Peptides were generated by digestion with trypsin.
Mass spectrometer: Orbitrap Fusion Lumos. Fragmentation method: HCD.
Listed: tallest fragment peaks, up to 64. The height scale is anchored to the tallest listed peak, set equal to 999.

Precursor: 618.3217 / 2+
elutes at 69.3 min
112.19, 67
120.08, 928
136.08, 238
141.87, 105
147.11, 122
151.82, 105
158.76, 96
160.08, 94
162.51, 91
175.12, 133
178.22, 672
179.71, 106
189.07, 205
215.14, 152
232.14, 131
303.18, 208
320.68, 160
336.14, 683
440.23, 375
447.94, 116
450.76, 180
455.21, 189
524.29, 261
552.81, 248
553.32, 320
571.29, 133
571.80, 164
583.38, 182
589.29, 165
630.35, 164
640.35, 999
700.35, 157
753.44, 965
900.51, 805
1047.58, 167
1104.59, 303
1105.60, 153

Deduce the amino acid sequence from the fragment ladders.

In neutral form, the 2+ precursor at m/z 618.3217 has a mass of 1234.629 Da.

y series, C-terminal residue first, counted from water plus a proton (19.018):
y1 175.12: +156.10 = R
y2 303.18: +128.06 = Q
y3 440.23: +137.05 = H
y4 553.32: +113.09 = L/I
y5 640.35: +87.03 = S
y6 753.44: +113.09 = L/I
y7 900.51: +147.07 = F
y8 1047.58: +147.07 = F
y9 1104.59: +57.01 = G
End of the y ladder to MH+: 131.05 = M

Starting from a proton (1.007), the b series reads from the N-terminus:
b2 189.07: +188.06 = a gap (could be G + M, or S + T, in either order)
b3 336.14: +147.07 = F

matched_peptide = MGFFLSLHQR; calculated_mass = 1234.628 Da. The mass differences alone cannot distinguish L from I.

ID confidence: 0.99
Peaks accounted for:
mz,ion
640.35,y5
753.44,y6
120.08,imm(F)
900.51,y7
336.14,b3
440.23,y3
553.32,y4
1104.59,y9
524.29,y8 2+
552.81,y9 2+
303.18,y2
189.07,b2
450.76,y7 2+
1047.58,y8
320.68,y5 2+
175.12,y1